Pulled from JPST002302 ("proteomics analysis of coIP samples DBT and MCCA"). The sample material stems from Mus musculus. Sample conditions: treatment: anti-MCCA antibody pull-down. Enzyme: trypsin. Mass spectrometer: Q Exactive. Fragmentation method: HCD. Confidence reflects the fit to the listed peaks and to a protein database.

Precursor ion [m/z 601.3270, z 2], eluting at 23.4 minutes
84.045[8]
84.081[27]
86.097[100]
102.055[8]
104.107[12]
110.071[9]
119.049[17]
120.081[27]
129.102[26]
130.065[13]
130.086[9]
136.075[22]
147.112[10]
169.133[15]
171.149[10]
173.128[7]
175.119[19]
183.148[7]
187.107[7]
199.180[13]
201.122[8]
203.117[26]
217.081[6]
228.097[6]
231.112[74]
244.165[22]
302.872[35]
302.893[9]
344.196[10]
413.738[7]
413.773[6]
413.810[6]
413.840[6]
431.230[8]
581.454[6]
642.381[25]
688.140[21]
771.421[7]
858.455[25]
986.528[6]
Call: [Delta:H(2)C(2)]-FGISEPLTSPK, high, 85%; or none of these, very low, 15%
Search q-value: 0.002
Protein: Titin (Ttn, A2ASS6)
Residues: 20861-20871
Protein's organism: Mus musculus
Measured neutral mass: 1200.639 Da
Order taken from the database: F1-G2, P6-S9
Labelled peaks:
84.045[8] <imm. E-H2O>
84.081[27] <imm. K-NH3>
86.097[100] <imm. L/I>
102.055[8] <imm. E>
104.107[12] <?>
110.071[9] <?>
119.049[17] <?>
120.081[27] <imm. F>
129.102[26] <y1-H2O>
130.065[13] <?>
130.086[9] <y1-NH3>
136.075[22] <?>
147.112[10] <y1>
169.133[15] <?>
171.149[10] <?>
173.128[7] <int(IS-CO)>
175.119[19] <?>
183.148[7] <?>
187.107[7] <?>
199.180[13] <?>
201.122[8] <int(IS)>
203.117[26] <a2>
217.081[6] <int(SE)>
228.097[6] <?>
231.112[74] <b2>
244.165[22] <y2>
302.872[35] <?>
302.893[9] <?>
344.196[10] <b3>
413.738[7] <?>
413.773[6] <?>
413.810[6] <?>
413.840[6] <?>
431.230[8] <b4>
581.454[6] <?>
642.381[25] <y6>
688.140[21] <?>
771.421[7] <y7>
858.455[25] <y8>
986.528[6] <?>